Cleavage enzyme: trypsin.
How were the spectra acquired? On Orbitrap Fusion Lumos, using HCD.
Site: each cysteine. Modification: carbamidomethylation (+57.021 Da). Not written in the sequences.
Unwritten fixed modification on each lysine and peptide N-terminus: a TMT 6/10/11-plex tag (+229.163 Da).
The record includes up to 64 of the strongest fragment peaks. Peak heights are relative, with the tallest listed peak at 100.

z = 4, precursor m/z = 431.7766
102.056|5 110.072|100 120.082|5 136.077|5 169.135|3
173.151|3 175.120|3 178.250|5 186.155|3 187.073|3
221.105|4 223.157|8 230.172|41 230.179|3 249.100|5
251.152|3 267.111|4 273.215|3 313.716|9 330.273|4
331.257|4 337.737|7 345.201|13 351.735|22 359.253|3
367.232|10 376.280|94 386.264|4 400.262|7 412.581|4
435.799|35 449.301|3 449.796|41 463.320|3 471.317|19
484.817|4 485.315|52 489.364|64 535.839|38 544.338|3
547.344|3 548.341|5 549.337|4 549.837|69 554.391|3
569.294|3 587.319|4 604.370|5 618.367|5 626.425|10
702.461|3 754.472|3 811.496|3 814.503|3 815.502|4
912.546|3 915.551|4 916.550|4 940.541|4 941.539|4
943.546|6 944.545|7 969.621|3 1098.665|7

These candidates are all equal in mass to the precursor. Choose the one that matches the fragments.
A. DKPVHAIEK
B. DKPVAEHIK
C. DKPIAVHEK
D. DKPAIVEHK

B, i.e. DKPVAEHIK. Count the b and y ions that match: 6 for A, 15 for B, 5 for C and 5 for D.

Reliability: high, 99%
Peak assignments: 102.056 -> immonium E, 110.072 -> immonium H, 223.157 -> HI-CO internal, 230.172 -> cleaved tag, 249.100 -> EH-H2O internal, 251.152 -> HI internal, 267.111 -> EH internal, 313.716 -> y3²⁺, 345.201 -> b1, 351.735 -> b2²⁺, 359.253 -> y1-NH3, 376.280 -> y1, 400.262 -> b3²⁺, 412.581 -> b7³⁺, 449.796 -> b4²⁺, 485.315 -> b5²⁺, 489.364 -> y2, 549.837 -> b6²⁺, 554.391 -> KPV internal, 618.367 -> b7²⁺, 626.425 -> y3, 702.461 -> b2, 969.621 -> b5, 1098.665 -> b6